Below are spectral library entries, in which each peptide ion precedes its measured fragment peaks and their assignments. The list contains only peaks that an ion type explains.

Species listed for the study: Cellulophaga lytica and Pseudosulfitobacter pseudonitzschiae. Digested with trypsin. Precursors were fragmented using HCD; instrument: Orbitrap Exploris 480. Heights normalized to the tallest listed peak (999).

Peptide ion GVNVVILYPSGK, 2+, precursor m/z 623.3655
(129.102 381) a2
(130.087 32) y1-NH3
(136.076 135) immonium Y
(147.113 71) y1
(157.097 210) b2
(186.124 242) y2-H2O
(204.135 44) y2
(213.161 37) int(VI)
(214.119 158) int(VN)
(271.140 648) b3
(291.165 46) y3
(313.186 83) int(VNV)
(326.243 76) int(VIL)
(342.214 212) a4
(353.182 41) b4-NH3
(370.209 413) b4
(388.220 999) y4
(426.272 49) int(NVVI)
(441.284 47) a5
(452.250 44) b5-NH3
(469.277 89) b5
(551.282 446) y5
(614.356 101) prec-H2O++
(664.369 322) y6
(777.452 591) y7
(876.520 669) y8
(975.591 102) y9
(1089.629 61) y10
Posterior probability: 99%

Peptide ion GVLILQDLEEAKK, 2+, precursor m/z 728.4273
(101.072 47) immonium Q
(129.102 385) a2
(130.087 43) y1-NH3
(147.113 112) y1
(157.097 131) b2
(199.181 183) int(LI-CO)
(215.139 308) int(LE-CO)
(227.176 107) int(LI)
(243.133 92) int(LE)
(270.181 831) b3
(275.211 53) y2
(346.248 59) y3
(355.272 112) a4
(383.265 296) b4
(475.286 76) y4
(480.757 43) y8++
(496.354 61) b5
(537.296 138) y9++
(593.837 150) y10++
(604.331 78) y5
(650.382 160) y11++
(717.414 139) y6
(832.443 289) y7
(942.499 84) y8-H2O
(943.476 196) y8-NH3
(960.502 494) y8
(1073.585 999) y9
(1186.667 320) y10
(1299.767 83) y11
Posterior probability: 99%

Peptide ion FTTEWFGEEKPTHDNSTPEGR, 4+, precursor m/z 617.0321
(102.055 27) immonium E
(110.072 31) immonium H
(120.081 999) immonium F
(159.092 318) immonium W
(185.092 71) int(TT-H2O)
(203.102 150) int(TT)
(221.129 401) a2
(229.622 44) y4++
(231.098 92) int(TE)
(231.116 44) b2-H2O
(232.141 123) y2
(249.124 177) b2
(288.135 38) int(EW-CO)
(298.118 26) int(EW-H2O)
(316.127 39) int(EW)
(332.157 67) b3-H2O
(417.177 99) int(TEW)
(458.236 273) y4
(463.184 40) int(FGEE)
(506.727 61) y9++
(518.229 28) int(TTEW)
(551.922 51) y15+++
(559.284 63) y5
(600.942 71) y16+++
(605.776 176) y11++
(646.316 84) y6
(662.971 167) y17+++
(669.824 98) y12++
(705.985 61) y18+++
(725.342 46) y13-H2O++
(734.343 104) y13++
(739.667 125) y19+++
(760.359 121) y7
(773.354 50) y20+++
(798.866 58) y14++
(818.370 53) y15-H2O++
(818.872 75) y15-NH3++
(827.378 627) y15++
(875.384 117) y8
(891.910 26) y16-H2O++
(892.405 50) y16-NH3++
(900.914 517) y16++
(985.445 32) y17-NH3++
(993.953 261) y17++
(1210.548 223) y11
Posterior probability: 99%